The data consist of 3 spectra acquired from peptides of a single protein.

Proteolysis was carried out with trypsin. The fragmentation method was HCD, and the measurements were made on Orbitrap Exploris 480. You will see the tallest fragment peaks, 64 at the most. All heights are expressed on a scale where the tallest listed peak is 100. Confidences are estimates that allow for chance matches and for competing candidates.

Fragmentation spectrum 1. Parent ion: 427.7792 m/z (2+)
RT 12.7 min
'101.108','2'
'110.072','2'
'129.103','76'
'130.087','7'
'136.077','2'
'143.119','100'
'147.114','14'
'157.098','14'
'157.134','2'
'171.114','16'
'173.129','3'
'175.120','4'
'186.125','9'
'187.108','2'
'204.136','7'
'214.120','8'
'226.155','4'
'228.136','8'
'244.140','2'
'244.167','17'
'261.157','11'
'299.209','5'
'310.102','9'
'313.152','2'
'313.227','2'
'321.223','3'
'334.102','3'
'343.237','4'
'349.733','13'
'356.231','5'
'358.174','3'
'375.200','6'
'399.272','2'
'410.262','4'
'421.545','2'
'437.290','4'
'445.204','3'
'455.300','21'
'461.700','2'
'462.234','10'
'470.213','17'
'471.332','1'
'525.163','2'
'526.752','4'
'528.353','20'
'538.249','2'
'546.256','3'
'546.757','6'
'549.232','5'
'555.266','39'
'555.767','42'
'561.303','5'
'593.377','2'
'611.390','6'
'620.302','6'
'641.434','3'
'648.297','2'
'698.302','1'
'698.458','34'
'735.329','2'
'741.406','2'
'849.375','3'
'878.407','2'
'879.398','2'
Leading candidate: GVGIGKVPK, probability 99%
Matched peaks:
129.10 → a2
698.46 → y7
528.35 → y5
244.17 → y2
157.10 → b2
147.11 → y1
349.73 → y7 2+
186.13 → a3
228.14 → internal GIG
214.12 → b3
130.09 → y1-NH3
611.39 → b7
356.23 → internal GIGK
299.21 → internal IGK
226.16 → y2-H2O
343.24 → y3
641.43 → y6
321.22 → y6 2+
399.27 → y8 2+
593.38 → b7-H2O
101.11 → immonium K
471.33 → y4

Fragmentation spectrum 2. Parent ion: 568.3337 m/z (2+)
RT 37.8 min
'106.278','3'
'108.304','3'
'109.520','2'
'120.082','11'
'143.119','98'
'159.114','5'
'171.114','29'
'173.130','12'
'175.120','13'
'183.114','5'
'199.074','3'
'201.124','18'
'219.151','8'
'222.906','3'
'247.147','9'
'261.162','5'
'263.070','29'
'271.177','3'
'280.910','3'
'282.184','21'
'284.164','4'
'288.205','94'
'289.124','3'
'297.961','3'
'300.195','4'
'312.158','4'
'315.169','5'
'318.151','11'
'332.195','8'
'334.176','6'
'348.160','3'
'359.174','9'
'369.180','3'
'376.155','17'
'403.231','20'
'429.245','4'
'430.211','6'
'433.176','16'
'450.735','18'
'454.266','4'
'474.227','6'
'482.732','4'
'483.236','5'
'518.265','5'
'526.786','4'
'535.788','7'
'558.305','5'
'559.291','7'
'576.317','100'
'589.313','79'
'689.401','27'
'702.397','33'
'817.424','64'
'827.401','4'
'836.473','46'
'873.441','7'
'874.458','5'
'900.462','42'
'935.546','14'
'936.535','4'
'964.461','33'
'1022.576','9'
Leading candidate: LSVFLPFNAK, probability 99%
Matched peaks:
576.32 → y5
836.47 → y7
689.40 → y6
282.18 → b3-H2O
201.12 → b2
935.55 → y8
173.13 → a2
120.08 → immonium F
1022.58 → y9
359.17 → internal PFN
332.20 → y3
559.29 → y5-NH3
334.18 → internal SVF
430.21 → internal PFNA
183.11 → b2-H2O
315.17 → y3-NH3
300.20 → b3
Probable co-eluting peptide: GIM(+15.99)DIWDLR [z=2] - b2 171.11, y1 175.12, y2 288.21, b3 318.15, y3 403.23, b4 433.18, y4 589.31, y5 702.40, y6 817.42, y7 964.46

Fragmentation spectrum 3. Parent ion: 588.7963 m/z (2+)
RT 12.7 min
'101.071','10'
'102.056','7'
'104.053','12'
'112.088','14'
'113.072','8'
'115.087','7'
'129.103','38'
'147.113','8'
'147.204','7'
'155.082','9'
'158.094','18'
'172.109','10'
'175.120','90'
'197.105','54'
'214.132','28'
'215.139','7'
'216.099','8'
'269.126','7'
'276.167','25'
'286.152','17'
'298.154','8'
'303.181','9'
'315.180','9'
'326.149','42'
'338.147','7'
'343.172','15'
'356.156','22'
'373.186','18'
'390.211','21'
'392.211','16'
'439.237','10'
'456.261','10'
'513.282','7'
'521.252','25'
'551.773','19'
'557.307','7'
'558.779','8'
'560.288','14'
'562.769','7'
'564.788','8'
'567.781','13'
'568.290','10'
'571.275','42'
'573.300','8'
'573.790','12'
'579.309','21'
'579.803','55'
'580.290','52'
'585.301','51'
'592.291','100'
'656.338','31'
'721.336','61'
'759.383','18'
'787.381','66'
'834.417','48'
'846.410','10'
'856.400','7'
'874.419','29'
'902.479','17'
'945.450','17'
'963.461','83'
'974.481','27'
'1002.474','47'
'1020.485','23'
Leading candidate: GRELEAMSQR, probability 99%
Matched peaks:
592.29 → y5
175.12 → y1
963.46 → y8
787.38 → b7
721.34 → y6
197.11 → b2-NH3
580.29 → parent-NH3 2+
585.30 → b5
834.42 → y7
1002.47 → b9
326.15 → b3-NH3
656.34 → b6
874.42 → b8
214.13 → b2
974.48 → a9
521.25 → y4
390.21 → y3
551.77 → y9-NH3 2+
158.09 → y1-NH3
373.19 → y3-NH3
759.38 → a7
945.45 → y8-H2O
286.15 → y2-NH3
343.17 → b3
112.09 → immonium R-NH3
560.29 → y9 2+
104.05 → immonium M
101.07 → immonium Q
456.26 → b4
439.24 → b4-NH3
315.18 → a3
303.18 → y2
216.10 → internal SQ
102.06 → immonium E
856.40 → b8-H2O
557.31 → a5

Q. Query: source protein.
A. HlyD family secretion protein (C3Y92_01720, A0A4P6HHR7, Solidesulfovibrio carbinolicus).

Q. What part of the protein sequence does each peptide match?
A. LSVFLPFNAK (54-63), GRELEAMSQR (124-133), GVGIGKVPK (183-191).

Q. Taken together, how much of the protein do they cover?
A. 9% of the sequence (29 out of 312 residues).